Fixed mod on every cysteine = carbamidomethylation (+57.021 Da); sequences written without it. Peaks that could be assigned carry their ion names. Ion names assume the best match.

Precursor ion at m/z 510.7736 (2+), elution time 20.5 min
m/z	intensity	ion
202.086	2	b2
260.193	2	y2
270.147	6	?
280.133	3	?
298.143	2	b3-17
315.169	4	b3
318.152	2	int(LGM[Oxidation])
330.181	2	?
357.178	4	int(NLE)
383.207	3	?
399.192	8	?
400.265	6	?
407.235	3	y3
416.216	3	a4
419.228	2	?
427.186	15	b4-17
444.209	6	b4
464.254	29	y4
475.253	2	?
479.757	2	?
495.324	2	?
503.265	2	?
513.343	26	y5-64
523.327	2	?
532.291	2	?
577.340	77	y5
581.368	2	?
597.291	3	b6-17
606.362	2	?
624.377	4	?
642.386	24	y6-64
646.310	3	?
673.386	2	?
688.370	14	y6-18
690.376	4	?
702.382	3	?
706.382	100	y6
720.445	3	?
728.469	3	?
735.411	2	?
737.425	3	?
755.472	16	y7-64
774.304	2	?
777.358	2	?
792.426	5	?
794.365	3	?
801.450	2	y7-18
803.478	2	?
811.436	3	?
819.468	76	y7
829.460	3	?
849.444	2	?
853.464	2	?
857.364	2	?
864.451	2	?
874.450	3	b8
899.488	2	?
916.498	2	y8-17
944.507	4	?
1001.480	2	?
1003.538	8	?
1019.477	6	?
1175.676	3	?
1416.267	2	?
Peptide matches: {"SNLELGM[Oxidation]LK": 0.99}
Modifications: oxidation on M7
Calculated monoisotopic mass: 1019.5321 Da
Explained intensity: 77%
Bond coverage: 7 of 8
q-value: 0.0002
Observed mass: 1019.533 Da

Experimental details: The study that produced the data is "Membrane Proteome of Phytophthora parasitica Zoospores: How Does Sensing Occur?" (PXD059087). Source species: Phytophthora nicotianae. Conditions of this sample: material: zoospore flagella membrane fraction; time: zoospore stage; medium: V8 liquid medium, then 2% water agar for 7 days, zoospores released in water; extract: membrane-enriched (Mem-PER), SDS-PAGE gel band in-gel tryptic digest. For digestion, trypsin was used. MS instrument: timsTOF Pro.